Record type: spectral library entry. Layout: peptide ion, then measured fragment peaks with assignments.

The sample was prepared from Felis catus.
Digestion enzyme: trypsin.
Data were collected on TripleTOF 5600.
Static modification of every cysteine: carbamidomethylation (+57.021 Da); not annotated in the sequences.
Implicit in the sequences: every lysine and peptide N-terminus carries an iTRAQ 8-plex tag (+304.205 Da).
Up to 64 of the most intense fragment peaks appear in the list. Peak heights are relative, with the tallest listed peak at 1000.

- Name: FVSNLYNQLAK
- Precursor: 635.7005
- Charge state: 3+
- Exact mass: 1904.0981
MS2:
- 110.0733	185
- 129.1036	221
- 136.0777	746 immonium Y
- 139.0889	212
- 141.0997	275
- 143.1105	265
- 145.1091	336
- 147.1154	210
- 158.0950	185
- 159.0917	212
- 169.1004	180
- 175.1217	292
- 187.1466	185
- 201.1266	238
- 201.1869	803
- 203.1878	319
- 205.1926	311
- 217.1369	309
- 219.1962	415
- 221.1978	212
- 223.2062	203
- 230.0812	222
- 245.1334	387
- 252.1391	192
- 253.1936	175
- 305.2039	292
- 305.2163	248
- 345.1086	187
- 362.2296	257
- 385.2450	177
- 388.2474	769
- 406.2642	502
- 418.2950	293
- 451.3208	1000 y1
- 452.2678	291
- 452.2859	416 b1
- 489.2745	210
- 501.3353	204
- 515.3231	219
- 515.3531	195
- 522.3529	407 y2
- 539.3472	175
- 551.3485	245 b2
- 590.3098	306
- 620.3679	177 b3-H2O
- 639.3814	175
- 661.3599	245
- 721.4024	210
- 752.4148	379 b4
- 752.4449	247
- 760.4254	169
- 781.4490	255
- 845.4470	219
- 863.4330	885
- 865.4197	185
- 865.4764	167
- 865.5099	345 b5
- 933.4559	219
- 933.5062	201
- 977.5177	245
- 1028.5614	170 b6
- 1046.5719	264
- 1202.7107	192
- 1427.8738	201
Confidence: 0.99